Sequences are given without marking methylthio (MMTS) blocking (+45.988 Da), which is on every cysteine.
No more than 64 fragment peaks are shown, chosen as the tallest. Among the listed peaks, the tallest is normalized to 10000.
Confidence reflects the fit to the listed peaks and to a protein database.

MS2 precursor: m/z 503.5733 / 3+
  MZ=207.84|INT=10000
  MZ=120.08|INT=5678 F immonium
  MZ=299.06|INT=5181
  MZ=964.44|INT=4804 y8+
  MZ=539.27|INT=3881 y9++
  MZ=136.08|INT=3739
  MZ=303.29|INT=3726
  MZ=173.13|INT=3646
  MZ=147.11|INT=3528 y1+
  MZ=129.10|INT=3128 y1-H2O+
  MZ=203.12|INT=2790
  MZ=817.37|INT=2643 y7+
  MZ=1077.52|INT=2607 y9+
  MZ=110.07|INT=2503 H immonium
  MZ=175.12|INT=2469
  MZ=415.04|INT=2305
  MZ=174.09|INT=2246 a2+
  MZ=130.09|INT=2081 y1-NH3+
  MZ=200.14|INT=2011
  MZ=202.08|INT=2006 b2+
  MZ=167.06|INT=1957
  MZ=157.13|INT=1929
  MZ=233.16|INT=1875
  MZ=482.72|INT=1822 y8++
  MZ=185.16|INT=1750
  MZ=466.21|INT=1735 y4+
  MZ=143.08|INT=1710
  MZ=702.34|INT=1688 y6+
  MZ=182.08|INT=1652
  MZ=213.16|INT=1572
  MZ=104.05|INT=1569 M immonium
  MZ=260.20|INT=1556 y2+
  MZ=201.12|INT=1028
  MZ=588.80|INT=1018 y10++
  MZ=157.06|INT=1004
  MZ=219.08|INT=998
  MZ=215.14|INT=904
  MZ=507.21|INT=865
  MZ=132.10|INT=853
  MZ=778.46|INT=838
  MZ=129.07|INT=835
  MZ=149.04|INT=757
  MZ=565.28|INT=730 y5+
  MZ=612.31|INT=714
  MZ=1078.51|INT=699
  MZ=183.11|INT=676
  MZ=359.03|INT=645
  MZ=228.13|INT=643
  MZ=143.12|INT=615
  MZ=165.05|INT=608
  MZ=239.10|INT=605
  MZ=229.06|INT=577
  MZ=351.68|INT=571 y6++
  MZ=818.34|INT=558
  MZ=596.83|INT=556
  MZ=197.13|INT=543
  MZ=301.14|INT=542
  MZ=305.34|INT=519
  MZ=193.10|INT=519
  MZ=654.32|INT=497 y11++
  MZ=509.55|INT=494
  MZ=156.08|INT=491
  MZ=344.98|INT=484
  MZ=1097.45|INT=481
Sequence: NSMVLFDHVGCLK (prob. 0.99)
Modified residues: only the fixed ones; Calculated mass: 1507.6986 Da; Mass error: -0.3 ppm; Bonds covered: 10 of 12; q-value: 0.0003; From protein: DNA topoisomerase 2-alpha (Top2a, Q01320); Protein positions: 997-1009; Precursor neutral mass: 1507.698 Da; Order not shown by the fragments: N1-S2, G10-C11

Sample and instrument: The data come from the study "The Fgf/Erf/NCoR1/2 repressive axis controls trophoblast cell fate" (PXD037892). Biological source: Mus musculus. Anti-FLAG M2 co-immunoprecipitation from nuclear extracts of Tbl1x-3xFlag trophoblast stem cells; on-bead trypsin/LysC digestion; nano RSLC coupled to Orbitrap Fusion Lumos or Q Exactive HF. Sample details: strain: TSGFP trophoblast stem cell line; material: trophoblast stem cells; genotype: Tbl1x-3xFlag overexpression; treatment: PD0325901; dose: 3 µM; extract: anti-FLAG co-immunoprecipitation of nuclear extract, on-bead digest; method: Q Exactive HF. The proteins had been digested by trypsin. Fragmentation mode: HCD.